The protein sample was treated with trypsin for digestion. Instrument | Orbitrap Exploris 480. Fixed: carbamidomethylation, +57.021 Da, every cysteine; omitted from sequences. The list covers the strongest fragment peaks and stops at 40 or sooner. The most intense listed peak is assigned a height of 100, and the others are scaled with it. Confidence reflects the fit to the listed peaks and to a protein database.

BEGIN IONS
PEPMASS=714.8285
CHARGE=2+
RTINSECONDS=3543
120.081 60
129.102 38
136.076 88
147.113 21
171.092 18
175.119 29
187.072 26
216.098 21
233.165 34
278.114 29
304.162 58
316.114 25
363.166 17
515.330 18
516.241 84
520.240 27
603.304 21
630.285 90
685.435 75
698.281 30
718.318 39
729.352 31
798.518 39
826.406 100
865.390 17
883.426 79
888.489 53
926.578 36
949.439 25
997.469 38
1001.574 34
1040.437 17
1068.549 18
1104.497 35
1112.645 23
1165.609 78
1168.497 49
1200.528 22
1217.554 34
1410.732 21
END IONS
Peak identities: 120.081 F immonium, 129.102 y1-H2O, 147.113 y1, 233.165 a2, 698.281 y6, 1040.437 y9, 1104.497 y11-CH4SO, 1168.497 y11
Peptide: LFGADNITGMM(ox)DK [about even]; alternatively LFGADNITGM(ox)MDK [about even]